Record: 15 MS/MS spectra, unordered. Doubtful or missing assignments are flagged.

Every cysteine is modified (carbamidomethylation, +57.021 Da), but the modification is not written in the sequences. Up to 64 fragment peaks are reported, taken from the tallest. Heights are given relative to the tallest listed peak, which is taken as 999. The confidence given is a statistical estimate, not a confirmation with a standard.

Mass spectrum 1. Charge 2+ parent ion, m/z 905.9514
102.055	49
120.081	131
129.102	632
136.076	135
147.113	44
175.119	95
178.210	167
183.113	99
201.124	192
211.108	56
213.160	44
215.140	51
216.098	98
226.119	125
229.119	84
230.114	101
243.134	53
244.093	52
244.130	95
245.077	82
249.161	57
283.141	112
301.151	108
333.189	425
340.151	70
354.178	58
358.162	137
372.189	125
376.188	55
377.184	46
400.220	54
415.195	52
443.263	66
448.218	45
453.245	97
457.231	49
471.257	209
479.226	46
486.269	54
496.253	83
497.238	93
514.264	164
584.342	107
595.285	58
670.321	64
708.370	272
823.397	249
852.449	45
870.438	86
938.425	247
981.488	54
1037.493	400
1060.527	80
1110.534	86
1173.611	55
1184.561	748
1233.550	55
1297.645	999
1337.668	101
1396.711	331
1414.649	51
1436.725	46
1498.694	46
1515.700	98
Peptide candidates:
1. [Acetyl]-AGDKVLFVDDIFDTGR picked at isotope +1 (prob. 0.99)
Ions assigned: 120.081 (imm F), 175.119 (y1), 201.124 (internal-DI-CO), 213.160 (internal-VL), 229.119 (internal-DI), 244.130 (internal-DK), 301.151 (internal-GDK), 333.189 (y3), 376.188 (internal-DIF), 400.220 (internal-GDKV), 448.218 (y4), 595.285 (y5), 708.370 (y6), 823.397 (y7), 938.425 (y8), 1037.493 (y9), 1184.561 (y10), 1297.645 (y11), 1396.711 (y12)

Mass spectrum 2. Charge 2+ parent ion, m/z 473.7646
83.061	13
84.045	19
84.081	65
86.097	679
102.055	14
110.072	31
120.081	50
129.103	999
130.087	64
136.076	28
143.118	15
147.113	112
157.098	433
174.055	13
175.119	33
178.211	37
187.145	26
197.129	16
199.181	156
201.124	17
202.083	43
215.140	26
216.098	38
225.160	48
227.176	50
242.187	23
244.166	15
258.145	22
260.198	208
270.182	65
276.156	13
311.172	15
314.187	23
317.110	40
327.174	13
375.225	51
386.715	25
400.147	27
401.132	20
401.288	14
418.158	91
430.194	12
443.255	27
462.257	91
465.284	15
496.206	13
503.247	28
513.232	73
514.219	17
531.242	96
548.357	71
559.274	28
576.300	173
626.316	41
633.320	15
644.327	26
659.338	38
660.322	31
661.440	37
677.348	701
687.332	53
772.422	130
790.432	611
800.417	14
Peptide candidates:
1. [Acetyl]-ILTNSDLK picked at isotope +1 (prob. 0.90)
Ions assigned: 84.081 (imm K-NH3), 86.097 (imm L/I), 129.103 (y1-H2O), 130.087 (y1-NH3), 147.113 (y1), 187.145 (internal-LT-CO), 197.129 (internal-LT-H2O), 202.083 (internal-NS), 215.140 (internal-LT), 216.098 (internal-TN), 242.187 (y2-H2O), 260.198 (y2), 317.110 (internal-NSD), 375.225 (y3), 386.715 (y7-H2O²⁺), 418.158 (internal-TNSD), 430.194 (internal-NSDL), 462.257 (y4), 559.274 (y5-NH3), 576.300 (y5), 659.338 (y6-H2O), 660.322 (y6-NH3), 677.348 (y6), 772.422 (y7-H2O), 790.432 (y7)

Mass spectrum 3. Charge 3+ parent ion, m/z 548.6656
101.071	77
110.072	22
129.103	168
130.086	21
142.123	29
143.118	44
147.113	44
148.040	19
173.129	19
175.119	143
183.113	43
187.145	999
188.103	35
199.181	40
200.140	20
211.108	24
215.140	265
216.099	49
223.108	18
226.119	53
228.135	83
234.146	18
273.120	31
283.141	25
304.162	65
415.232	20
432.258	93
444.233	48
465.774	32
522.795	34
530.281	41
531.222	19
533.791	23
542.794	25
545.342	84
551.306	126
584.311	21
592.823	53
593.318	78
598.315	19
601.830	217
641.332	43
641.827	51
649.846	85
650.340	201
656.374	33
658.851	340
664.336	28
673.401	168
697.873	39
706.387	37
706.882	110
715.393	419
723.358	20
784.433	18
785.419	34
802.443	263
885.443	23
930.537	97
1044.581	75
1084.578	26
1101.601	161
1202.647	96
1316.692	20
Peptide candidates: unknown

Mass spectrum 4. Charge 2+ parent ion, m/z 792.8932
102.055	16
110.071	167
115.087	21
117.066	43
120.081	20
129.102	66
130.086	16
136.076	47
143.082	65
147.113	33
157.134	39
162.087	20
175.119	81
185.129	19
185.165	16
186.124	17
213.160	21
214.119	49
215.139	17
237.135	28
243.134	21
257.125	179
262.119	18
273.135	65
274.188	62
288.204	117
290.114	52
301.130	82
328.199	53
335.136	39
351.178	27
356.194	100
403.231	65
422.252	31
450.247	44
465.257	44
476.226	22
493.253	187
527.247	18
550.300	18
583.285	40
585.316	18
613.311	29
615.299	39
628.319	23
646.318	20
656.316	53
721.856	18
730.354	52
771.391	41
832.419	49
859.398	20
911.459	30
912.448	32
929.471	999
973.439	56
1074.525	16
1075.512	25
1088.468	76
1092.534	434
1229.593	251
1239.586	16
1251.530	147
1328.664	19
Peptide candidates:
1. [Acetyl]-VN[Deamidated]VHYPSVQDEVR (prob. 0.90)
Ions assigned: 102.055 (imm E), 110.071 (imm H), 136.076 (imm Y), 175.119 (y1), 237.135 (internal-VH), 273.135 (internal-HY-CO), 274.188 (y2), 301.130 (internal-HY), 403.231 (y3), 527.247 (internal-PSVQD), 615.299 (y10²⁺), 646.318 (y5), 832.419 (y7), 911.459 (y8-H2O), 912.448 (y8-NH3), 929.471 (y8), 1074.525 (y9-H2O), 1075.512 (y9-NH3), 1092.534 (y9), 1229.593 (y10), 1328.664 (y11)

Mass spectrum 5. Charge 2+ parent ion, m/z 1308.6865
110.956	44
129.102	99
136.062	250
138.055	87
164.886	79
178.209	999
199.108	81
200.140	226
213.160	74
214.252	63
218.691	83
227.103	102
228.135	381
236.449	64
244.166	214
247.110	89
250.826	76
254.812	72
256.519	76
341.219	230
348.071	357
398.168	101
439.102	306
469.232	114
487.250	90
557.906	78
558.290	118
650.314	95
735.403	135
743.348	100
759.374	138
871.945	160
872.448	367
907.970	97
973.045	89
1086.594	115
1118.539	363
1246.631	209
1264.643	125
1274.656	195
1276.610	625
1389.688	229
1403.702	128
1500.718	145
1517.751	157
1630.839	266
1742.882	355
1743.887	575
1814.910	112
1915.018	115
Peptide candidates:
1. IVVM[Oxidation]NEGIILQIGTPEEIYNEPK picked at isotope +1 (prob. 0.99)
Ions assigned: 129.102 (y1-H2O), 213.160 (b2), 244.166 (y2), 469.232 (internal-PEEI), 487.250 (y4), 650.314 (y5), 759.374 (b7), 872.448 (b8), 1118.539 (y9), 1276.610 (y11), 1389.688 (y12), 1500.718 (y13-NH3), 1517.751 (y13), 1630.839 (y14)

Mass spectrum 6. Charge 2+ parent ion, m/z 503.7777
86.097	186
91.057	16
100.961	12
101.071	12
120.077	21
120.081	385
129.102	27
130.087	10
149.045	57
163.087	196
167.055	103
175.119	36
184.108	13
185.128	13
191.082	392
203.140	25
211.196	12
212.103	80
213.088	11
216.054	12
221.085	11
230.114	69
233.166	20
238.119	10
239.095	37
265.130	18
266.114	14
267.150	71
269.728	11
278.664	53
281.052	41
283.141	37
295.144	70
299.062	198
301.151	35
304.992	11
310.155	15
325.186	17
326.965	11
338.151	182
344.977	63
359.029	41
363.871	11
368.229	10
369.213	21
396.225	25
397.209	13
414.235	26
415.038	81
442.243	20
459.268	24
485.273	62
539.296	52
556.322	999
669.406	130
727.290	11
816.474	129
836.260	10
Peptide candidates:
1. [Acetyl]-FFIPNLGR picked at isotope +1 (prob. 0.90)
Ions assigned: 86.097 (imm L/I), 120.081 (imm F), 175.119 (y1), 184.108 (internal-PN-CO), 212.103 (internal-PN), 278.664 (y5²⁺), 325.186 (internal-IPN), 442.243 (y4-NH3), 459.268 (y4), 539.296 (y5-NH3), 556.322 (y5), 669.406 (y6), 816.474 (y7)

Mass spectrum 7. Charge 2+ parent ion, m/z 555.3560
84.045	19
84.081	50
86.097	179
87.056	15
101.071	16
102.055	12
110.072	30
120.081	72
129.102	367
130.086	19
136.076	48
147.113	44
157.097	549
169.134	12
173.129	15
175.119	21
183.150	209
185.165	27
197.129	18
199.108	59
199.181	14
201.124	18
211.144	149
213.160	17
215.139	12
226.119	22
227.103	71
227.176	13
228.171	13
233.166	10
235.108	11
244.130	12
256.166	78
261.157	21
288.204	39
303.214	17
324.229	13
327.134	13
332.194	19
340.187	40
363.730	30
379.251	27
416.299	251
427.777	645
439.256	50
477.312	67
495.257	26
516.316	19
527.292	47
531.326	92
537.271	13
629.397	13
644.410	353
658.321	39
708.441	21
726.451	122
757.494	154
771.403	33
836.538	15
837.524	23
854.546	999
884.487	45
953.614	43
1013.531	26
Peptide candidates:
1. [Acetyl]-IVPIIDIRK picked at isotope +1 (prob. 0.90)
Ions assigned: 84.081 (imm K-NH3), 86.097 (imm L/I), 129.102 (y1-H2O), 130.086 (y1-NH3), 147.113 (y1), 169.134 (internal-VP-CO), 183.150 (internal-PI-CO), 197.129 (internal-VP), 211.144 (internal-PI), 227.176 (a2), 303.214 (y2), 324.229 (a3), 379.251 (y6²⁺), 416.299 (y3), 427.777 (y7²⁺), 439.256 (internal-PIID), 477.312 (y8²⁺), 531.326 (y4), 644.410 (y5), 708.441 (internal-PIIDIR), 757.494 (y6), 836.538 (y7-H2O), 837.524 (y7-NH3), 854.546 (y7), 953.614 (y8)

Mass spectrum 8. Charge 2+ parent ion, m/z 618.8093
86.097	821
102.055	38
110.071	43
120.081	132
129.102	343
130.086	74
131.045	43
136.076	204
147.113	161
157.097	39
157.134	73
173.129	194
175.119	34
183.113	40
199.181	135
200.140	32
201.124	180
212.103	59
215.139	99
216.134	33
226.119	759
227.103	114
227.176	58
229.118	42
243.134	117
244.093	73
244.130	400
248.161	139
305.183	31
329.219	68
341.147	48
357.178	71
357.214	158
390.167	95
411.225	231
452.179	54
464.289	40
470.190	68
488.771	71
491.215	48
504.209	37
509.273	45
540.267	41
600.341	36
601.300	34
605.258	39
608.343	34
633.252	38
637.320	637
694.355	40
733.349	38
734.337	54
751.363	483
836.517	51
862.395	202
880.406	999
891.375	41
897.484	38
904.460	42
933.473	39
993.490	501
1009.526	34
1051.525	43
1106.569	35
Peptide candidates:
1. [Acetyl]-SLIENPEYTK picked at isotope +1 (prob. 0.90)
Ions assigned: 86.097 (imm L/I), 102.055 (a1), 129.102 (y1-H2O), 130.086 (y1-NH3), 136.076 (imm Y), 147.113 (y1), 199.181 (internal-LI-CO), 212.103 (internal-NP), 215.139 (a2), 227.103 (internal-PE), 227.176 (internal-LI), 243.134 (b2), 244.093 (internal-EN), 248.161 (y2), 341.147 (internal-ENP), 357.178 (internal-IEN), 390.167 (internal-PEY), 411.225 (y3), 470.190 (internal-ENPE), 491.215 (internal-PEYT), 504.209 (internal-NPEY), 540.267 (y4), 637.320 (y5), 733.349 (y6-H2O), 734.337 (y6-NH3), 751.363 (y6), 862.395 (y7-H2O), 880.406 (y7), 993.490 (y8), 1106.569 (y9)

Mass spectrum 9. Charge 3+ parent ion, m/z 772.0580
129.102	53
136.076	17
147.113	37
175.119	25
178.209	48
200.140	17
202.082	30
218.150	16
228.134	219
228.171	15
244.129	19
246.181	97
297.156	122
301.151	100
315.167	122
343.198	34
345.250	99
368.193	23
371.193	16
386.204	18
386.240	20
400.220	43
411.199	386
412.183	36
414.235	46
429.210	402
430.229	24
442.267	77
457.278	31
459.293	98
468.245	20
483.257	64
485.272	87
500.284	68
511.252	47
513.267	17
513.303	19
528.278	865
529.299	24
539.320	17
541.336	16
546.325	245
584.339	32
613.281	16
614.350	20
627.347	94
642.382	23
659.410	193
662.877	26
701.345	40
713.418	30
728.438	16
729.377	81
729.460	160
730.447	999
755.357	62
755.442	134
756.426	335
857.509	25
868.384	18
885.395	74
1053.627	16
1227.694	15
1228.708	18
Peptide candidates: no confident match

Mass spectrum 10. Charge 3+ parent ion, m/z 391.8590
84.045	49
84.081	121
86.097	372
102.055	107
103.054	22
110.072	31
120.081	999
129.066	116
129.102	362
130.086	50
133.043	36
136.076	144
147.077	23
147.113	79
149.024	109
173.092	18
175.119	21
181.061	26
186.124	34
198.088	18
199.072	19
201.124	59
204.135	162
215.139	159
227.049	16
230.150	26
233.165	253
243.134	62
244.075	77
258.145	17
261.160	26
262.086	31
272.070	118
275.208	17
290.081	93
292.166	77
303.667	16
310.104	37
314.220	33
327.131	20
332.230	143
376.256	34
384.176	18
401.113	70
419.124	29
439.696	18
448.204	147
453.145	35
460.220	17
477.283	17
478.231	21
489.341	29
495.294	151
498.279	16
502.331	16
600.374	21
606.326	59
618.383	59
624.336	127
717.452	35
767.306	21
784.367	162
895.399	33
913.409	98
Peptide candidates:
1. FIECEYKGK (prob. 0.99)
Ions assigned: 84.045 (imm E-H2O), 84.081 (imm K-NH3), 86.097 (imm L/I), 102.055 (imm E), 120.081 (imm F), 129.102 (y1-H2O), 130.086 (y1-NH3), 133.043 (imm C(cam)), 136.076 (imm Y), 147.113 (y1), 186.124 (y2-H2O), 204.135 (y2), 215.139 (internal-IE-CO), 233.165 (a2), 243.134 (internal-IE), 261.160 (b2), 262.086 (internal-EC-CO), 272.070 (internal-EC-H2O), 290.081 (internal-EC), 292.166 (internal-YK), 303.667 (y5-H2O²⁺), 314.220 (y3-H2O), 332.230 (y3), 384.176 (y6-NH3²⁺), 401.113 (internal-ECE-H2O), 419.124 (internal-ECE), 448.204 (y7-H2O²⁺), 453.145 (internal-CEY), 477.283 (y4-H2O), 478.231 (internal-EYKG), 495.294 (y4), 606.326 (y5-H2O), 624.336 (y5), 784.367 (y6), 895.399 (y7-H2O), 913.409 (y7)

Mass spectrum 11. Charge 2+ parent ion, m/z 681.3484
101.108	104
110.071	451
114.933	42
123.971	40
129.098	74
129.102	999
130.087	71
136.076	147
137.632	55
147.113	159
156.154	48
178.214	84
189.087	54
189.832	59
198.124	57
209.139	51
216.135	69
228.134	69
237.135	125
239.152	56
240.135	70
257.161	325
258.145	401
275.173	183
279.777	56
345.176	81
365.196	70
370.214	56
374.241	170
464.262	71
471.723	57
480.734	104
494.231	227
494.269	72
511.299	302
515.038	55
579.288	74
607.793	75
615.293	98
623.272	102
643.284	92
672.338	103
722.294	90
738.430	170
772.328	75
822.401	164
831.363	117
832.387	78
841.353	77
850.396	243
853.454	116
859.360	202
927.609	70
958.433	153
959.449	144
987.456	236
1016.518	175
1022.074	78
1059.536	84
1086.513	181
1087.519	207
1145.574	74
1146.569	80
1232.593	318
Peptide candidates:
1. KSEYN[Deamidated]NLHVQK picked at isotope +1 (prob. 0.98)
Ions assigned: 101.108 (a1), 110.071 (imm H), 129.102 (y1-H2O), 130.087 (y1-NH3), 136.076 (imm Y), 147.113 (y1), 198.124 (b2-H2O), 209.139 (internal-HV-CO), 216.135 (b2), 228.134 (internal-NL), 237.135 (internal-HV), 257.161 (y2-H2O), 258.145 (y2-NH3), 275.173 (y2), 345.176 (b3), 365.196 (internal-NLH), 374.241 (y3), 464.262 (internal-NLHV), 494.231 (b8²⁺), 494.269 (y4-NH3), 511.299 (y4), 607.793 (b10²⁺), 623.272 (b5), 672.338 (parent-NH3²⁺), 738.430 (y6), 822.401 (a7), 832.387 (b7-H2O), 850.396 (b7), 853.454 (y7), 959.449 (a8), 987.456 (b8), 1016.518 (y8), 1232.593 (y10)

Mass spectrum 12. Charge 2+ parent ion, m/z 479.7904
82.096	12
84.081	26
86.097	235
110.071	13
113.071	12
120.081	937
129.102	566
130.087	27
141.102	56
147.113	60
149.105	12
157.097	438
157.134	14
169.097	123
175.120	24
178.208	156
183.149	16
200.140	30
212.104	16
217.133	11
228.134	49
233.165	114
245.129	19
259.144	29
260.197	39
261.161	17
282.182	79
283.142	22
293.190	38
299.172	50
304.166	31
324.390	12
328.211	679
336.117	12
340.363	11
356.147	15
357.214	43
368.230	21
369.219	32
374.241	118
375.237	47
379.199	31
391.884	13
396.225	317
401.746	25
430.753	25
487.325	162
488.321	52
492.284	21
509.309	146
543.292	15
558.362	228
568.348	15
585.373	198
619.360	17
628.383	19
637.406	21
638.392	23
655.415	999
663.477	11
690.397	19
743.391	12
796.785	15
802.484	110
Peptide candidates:
1. [Acetyl]-LFPAINIK picked at isotope +1 (prob. 0.90)
Ions assigned: 84.081 (imm K-NH3), 86.097 (imm L/I), 120.081 (imm F), 129.102 (y1-H2O), 130.087 (y1-NH3), 141.102 (internal-PA-CO), 147.113 (y1), 169.097 (internal-PA), 200.140 (internal-IN-CO), 217.133 (internal-FP-CO), 228.134 (internal-IN), 245.129 (internal-FP), 260.197 (y2), 282.182 (internal-PAI), 299.172 (internal-AIN), 328.211 (y6²⁺), 357.214 (y3-NH3), 374.241 (y3), 396.225 (internal-PAIN), 401.746 (y7²⁺), 487.325 (y4), 488.321 (y4+i), 509.309 (internal-PAINI), 558.362 (y5), 638.392 (y6-NH3), 655.415 (y6), 802.484 (y7)

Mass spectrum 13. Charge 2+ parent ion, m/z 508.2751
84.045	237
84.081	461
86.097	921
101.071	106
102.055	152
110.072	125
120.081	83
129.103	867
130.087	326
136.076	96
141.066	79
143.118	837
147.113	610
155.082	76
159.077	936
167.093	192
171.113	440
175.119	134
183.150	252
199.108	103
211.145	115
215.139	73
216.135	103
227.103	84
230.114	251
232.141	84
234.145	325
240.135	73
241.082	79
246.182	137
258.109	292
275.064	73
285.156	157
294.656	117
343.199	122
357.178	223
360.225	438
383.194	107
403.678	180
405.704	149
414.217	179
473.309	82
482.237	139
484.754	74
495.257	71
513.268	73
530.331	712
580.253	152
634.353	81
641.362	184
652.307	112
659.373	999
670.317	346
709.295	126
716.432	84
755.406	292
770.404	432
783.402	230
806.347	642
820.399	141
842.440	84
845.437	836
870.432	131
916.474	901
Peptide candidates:
1. ENLAIN[Deamidated]NVK (prob. 0.95)
Ions assigned: 84.045 (imm E-H2O), 84.081 (imm K-NH3), 86.097 (imm L/I), 102.055 (a1), 129.103 (y1-H2O), 130.087 (y1-NH3), 147.113 (y1), 246.182 (y2), 343.199 (y3-NH3), 357.178 (b3), 360.225 (y3), 659.373 (y6)

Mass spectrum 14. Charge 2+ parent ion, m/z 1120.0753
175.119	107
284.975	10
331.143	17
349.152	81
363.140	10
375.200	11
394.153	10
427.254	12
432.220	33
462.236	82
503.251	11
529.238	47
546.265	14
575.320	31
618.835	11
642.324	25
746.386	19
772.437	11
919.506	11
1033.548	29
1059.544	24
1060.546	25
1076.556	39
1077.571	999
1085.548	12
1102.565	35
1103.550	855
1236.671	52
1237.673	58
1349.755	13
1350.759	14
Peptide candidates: unassigned

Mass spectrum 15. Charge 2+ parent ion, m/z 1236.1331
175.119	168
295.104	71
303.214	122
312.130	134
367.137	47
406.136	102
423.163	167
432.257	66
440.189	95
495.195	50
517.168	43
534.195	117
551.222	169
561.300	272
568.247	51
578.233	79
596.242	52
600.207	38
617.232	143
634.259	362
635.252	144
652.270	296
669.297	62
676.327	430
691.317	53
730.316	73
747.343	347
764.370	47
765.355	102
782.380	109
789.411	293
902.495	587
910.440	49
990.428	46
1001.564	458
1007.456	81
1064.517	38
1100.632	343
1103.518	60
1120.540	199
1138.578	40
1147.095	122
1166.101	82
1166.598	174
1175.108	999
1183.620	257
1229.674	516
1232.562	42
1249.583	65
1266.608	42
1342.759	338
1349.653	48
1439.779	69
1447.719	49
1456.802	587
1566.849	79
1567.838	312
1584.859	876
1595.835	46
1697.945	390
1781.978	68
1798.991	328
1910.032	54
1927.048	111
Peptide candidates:
1. [Acetyl]-MAGNQQTIQNLEVVLIDEEKR picked at isotope +1 (prob. 0.60)
2. [Acetyl]-MAGN[Deamidated]QQTIQNLEVVLIDEEKR (prob. 0.25)
3. other (prob. 0.15)
Ions assigned for the first candidate: 175.119 (y1), 303.214 (y2), 432.257 (y3), 561.300 (y4), 676.327 (y5), 789.411 (y6), 902.495 (y7), 1001.564 (y8), 1100.632 (y9), 1229.674 (y10), 1342.759 (y11), 1439.779 (y12-NH3), 1456.802 (y12), 1566.849 (y13-H2O), 1567.838 (y13-NH3), 1584.859 (y13), 1697.945 (y14), 1781.978 (y15-NH3), 1798.991 (y15), 1927.048 (y16)

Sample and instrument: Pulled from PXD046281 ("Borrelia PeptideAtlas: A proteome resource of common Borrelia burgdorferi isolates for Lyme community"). In terms of species, the sample is from Borreliella burgdorferi. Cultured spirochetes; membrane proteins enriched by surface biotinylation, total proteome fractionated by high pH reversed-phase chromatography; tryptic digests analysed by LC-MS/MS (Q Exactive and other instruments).